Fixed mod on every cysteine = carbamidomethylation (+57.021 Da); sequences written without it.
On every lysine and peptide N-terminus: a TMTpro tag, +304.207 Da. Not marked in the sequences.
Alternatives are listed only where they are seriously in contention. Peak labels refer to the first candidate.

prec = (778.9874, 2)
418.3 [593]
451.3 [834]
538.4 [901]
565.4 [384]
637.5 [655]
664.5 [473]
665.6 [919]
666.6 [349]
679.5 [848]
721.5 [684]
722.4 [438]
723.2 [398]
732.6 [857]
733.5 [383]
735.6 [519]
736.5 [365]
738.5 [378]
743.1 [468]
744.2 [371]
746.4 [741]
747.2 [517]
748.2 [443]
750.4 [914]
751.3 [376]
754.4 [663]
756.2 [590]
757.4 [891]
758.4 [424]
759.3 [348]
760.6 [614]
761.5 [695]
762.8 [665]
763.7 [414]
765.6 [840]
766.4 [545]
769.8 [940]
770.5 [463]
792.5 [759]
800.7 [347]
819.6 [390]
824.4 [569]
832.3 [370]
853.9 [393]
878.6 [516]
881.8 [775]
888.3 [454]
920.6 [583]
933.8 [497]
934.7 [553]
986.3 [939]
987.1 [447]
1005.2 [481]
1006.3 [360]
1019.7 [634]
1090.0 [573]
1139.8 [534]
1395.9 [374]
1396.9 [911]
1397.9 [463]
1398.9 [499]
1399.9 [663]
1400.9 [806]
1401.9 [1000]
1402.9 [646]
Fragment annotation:
- b1, 418.3
- y1, 451.3
- y2, 538.4
- y3, 637.5
- b3, 679.5
- y4, 765.6
- prec-18^2+, 769.8
- b4, 792.5
- y5, 878.6
- b5, 920.6
- b6, 1019.7
- y7, 1139.8
Candidate sequences:
1. LNFIQVSK, 98%
Modifications: only the fixed ones
Molecular formula: C60[13C]14H123N13[15N]4O18
Share of listed intensity explained: 23%
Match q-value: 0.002
Protein match: Integrator complex subunit 9 (INTS9, Q9NV88)
Taxon: Homo sapiens
Neutral mass: 1555.960 Da
Order not fixed by the main ion series: N2-F3

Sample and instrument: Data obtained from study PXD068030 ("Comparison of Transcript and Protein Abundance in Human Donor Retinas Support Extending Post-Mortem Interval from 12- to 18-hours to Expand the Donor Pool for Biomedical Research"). Sample species: Homo sapiens. Recorded for this sample: material: retina (macular punch inferior to fovea); mixed in multiplex: post-mortem interval 12 h and 18 h, 7 donors; fraction: high pH fraction 40% acetonitrile. Cleaved with trypsin. Data were collected with CID fragmentation on Orbitrap Eclipse. MS2 resolution: low (0.5 m/z tolerance).